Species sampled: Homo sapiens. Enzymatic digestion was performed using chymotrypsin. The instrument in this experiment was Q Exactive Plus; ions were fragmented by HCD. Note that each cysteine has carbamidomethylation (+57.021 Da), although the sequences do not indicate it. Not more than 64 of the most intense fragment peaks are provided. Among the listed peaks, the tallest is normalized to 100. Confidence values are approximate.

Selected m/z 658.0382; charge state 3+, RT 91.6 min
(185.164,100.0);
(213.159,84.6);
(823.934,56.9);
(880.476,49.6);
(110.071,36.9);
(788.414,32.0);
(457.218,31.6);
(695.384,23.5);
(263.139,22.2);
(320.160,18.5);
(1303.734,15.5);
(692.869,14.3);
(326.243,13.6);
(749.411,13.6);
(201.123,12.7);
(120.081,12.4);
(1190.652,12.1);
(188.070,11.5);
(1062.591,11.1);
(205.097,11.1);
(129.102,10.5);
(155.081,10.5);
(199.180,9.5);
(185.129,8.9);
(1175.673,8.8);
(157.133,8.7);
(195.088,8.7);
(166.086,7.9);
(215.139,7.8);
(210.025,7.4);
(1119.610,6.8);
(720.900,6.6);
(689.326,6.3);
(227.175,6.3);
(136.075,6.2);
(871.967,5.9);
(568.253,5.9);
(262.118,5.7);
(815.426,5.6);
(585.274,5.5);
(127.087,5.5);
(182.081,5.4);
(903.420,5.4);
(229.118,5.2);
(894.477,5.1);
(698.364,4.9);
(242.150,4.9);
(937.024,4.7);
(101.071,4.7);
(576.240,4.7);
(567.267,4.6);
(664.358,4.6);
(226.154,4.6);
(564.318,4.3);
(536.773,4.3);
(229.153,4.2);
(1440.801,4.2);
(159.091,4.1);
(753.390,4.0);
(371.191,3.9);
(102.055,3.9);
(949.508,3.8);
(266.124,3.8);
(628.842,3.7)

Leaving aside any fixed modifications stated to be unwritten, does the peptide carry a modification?
No, there is none to report.

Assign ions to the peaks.
y1 +F 166.086 | y2 +P 263.139 | y3 +G 320.160 | y4 +H 457.218 | y5 +Q 585.274 | y6 +I 698.364 | y8 +PV 894.477 | y12++ 695.384 | y14++ +GE 788.414 | y15++ +A 823.934 | y16++ +I 880.476 | y17++ +L 937.024 | b2 +VL 213.159 | b3 +I 326.243 | b11 1175.673 | y5-NH3 568.253 | y15-NH3++ 815.426 | y16-NH3++ 871.967 | a2 185.164 | int GP-CO 127.087 | int GP 155.081 | int IA-CO 157.133 | int IA 185.129 | int HG 195.088 | int LI-CO 199.180 | int LI 227.175 | int IQ 242.150 | int QH 266.124 | int IAGE 371.191 | Q immonium 101.071 | E immonium 102.055 | H immonium 110.071 | F immonium 120.081

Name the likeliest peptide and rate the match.
VLIAGEPLREPVIQHGPF
Assignment confidence: 99%